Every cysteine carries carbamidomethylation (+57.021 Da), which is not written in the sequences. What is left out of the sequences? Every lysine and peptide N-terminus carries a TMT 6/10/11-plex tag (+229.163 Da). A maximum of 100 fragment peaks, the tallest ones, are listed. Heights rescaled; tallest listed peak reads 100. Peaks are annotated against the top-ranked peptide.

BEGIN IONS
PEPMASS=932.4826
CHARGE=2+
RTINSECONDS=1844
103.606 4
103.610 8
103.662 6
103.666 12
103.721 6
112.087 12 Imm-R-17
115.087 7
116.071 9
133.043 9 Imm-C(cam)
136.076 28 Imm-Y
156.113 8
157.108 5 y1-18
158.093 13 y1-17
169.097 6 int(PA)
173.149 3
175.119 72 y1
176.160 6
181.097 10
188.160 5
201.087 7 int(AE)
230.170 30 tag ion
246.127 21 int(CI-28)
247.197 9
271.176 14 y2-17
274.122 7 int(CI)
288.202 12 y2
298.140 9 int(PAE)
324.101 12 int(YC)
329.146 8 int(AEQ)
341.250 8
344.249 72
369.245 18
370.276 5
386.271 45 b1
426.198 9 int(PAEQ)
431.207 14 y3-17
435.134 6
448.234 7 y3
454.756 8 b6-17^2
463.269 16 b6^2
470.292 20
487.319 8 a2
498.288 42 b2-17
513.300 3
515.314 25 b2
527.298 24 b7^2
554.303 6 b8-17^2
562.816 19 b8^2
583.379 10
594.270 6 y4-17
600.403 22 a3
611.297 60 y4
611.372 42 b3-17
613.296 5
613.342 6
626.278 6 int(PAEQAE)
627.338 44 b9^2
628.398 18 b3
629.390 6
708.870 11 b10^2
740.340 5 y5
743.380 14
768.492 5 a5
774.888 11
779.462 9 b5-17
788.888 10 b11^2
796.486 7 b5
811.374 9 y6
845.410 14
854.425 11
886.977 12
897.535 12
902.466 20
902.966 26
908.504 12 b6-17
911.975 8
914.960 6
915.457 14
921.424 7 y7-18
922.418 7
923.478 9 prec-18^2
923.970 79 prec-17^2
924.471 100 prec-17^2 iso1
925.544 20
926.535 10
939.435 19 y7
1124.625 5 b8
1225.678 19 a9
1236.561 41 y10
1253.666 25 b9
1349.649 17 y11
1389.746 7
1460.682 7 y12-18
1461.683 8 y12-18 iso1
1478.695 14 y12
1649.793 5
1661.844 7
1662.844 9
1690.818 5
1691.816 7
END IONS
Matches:
#1 RELPAEQAEYCIR [very strong, 99%]
Modified residues: only the fixed ones; Elemental formula: C77[13C]4H131N22[15N]O25S; Calculated monoisotopic mass: 1862.9512 Da; Backbone bonds with an ion: 11 of 12; Precursor neutral mass: 1862.951 Da; Residues the ladder does not order: P4-A5

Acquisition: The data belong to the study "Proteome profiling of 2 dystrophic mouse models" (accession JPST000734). The analysed material came from Mus musculus. Experimental condition: strain: C57BL/6 background; material: tibialis anterior muscle; health: mixed: healthy and Duchenne muscular dystrophy models; multiplexed genotypes: wild type, mdx, mdx52 (3 mice each); fraction: IEF fraction 67. Proteins were cut into peptides with trypsin. Tandem mass spectra were obtained on Q Exactive by means of HCD fragmentation.